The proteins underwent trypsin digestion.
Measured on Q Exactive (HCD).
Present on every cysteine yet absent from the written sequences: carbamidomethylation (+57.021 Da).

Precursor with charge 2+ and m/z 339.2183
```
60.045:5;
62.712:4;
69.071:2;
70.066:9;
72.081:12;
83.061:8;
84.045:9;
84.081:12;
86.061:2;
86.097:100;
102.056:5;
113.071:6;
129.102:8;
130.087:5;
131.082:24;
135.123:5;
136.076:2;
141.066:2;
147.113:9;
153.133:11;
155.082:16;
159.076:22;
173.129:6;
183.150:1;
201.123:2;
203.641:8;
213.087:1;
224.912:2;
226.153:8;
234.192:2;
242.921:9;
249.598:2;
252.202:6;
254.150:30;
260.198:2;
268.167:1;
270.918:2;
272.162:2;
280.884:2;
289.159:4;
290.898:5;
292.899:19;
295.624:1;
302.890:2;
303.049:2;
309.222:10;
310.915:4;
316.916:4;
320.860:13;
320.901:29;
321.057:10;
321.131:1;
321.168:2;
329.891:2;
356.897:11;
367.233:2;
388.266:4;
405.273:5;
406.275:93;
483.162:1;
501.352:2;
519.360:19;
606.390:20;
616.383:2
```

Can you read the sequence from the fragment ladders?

From precursor m/z 339.2183 and charge 2+, the neutral mass comes to 676.422 Da.

With water plus a proton (19.018) as the starting point, the y ladder from the C-terminus reads:
y1 153.133: +134.115 = K(+6.02)
y2 252.202: +99.069 = V
y3 309.222: +57.020 = G
y4 406.275: +97.053 = P
y5 519.360: +113.085 = L/I
y6 606.390: +87.030 = S
What remains between the final y ion and the whole peptide (MH+)? 71.04 = A

Reading the b ions from the N-terminus, with a proton (1.007) as the start:
b2 159.076: +158.069 = a gap that fits A + S, or G + T (order open)
b3 272.162: +113.086 = L/I

Match: ASLPGVK[+6.0201], calculated mass 676.422 Da. Note that the steps do not separate L from I.

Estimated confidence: near certain
Matched peaks: 60.045 imm(S), 70.066 imm(P), 72.081 imm(V), 86.097 imm(L/I), 131.082 a2, 135.123 y1-H2O, 141.066 b2-H2O, 153.133 y1, 155.082 int. PG, 159.076 b2, 173.129 int. SL-CO, 201.123 int. SL, 203.641 y4++, 234.192 y2-H2O, 252.202 y2, 254.150 b3-H2O, 268.167 int. LPG, 272.162 b3, 309.222 y3, 367.233 int. LPGV, 388.266 y4-H2O, 406.275 y4, 519.360 y5, 606.390 y6